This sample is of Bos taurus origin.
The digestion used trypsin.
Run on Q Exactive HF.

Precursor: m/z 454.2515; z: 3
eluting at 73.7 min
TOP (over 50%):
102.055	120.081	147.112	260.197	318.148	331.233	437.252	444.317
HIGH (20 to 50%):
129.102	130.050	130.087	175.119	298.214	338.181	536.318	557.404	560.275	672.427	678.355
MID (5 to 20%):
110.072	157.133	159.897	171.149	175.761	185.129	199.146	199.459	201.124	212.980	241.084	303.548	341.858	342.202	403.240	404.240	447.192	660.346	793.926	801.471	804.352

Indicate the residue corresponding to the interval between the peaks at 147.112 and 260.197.
That is a gap of 113.085, so it matches leucine or isoleucine (L/I) (residue mass 113.084).

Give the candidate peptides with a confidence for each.
LGM[+15.9949]LEEDLLALK
Confidence: near certain

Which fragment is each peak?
{"102.055": "imm. E", "129.102": "y1-H2O", "130.087": "y1-NH3", "147.112": "y1", "157.133": "LA-CO internal", "185.129": "LA internal", "260.197": "y2", "298.214": "LLA internal", "318.148": "b3", "331.233": "y3", "342.202": "DLL internal", "444.317": "y4", "447.192": "GM[+15.9949]LE internal", "557.404": "y5", "560.275": "b5", "672.427": "y6", "801.471": "y7", "804.352": "b7"}

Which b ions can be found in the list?
b3, b5 and b7.